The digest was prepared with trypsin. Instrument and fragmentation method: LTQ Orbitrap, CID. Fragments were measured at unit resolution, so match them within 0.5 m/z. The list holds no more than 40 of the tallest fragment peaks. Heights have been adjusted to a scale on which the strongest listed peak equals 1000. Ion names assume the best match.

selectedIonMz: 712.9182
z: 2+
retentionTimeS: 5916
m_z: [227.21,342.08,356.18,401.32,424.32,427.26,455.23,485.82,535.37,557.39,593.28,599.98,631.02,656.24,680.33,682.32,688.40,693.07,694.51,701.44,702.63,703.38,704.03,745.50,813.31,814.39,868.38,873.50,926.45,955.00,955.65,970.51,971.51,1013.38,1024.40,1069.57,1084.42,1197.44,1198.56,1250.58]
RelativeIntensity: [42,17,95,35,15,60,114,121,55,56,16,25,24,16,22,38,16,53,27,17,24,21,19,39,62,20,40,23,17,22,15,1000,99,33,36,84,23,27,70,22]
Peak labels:
401.32,y3 +ILR
557.39,y5 +GV
688.40,y6 +M
745.50,y7 +G
873.50,y8 +Q
970.51,y9 +P
485.82,y9++
1069.57,y10 +V
1198.56,y11 +E
599.98,y11++
227.21,b2 +LL
356.18,b3 +E
455.23,b4 +V
680.33,b6 +PQ
868.38,b8 +GM
1024.40,b10 +GV
1250.58,b12 +IL
427.26,a4
971.51,y9 M+1
Likeliest peptide: LLEVPQGMGVILR - 99%
Modifications: none
Chemical formula: C64H113N17O17S
Error: -0.2 ppm
Bonds covered: 9 of 12
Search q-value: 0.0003
Neutral mass: 1423.822 Da
Order taken from the database: G9-V10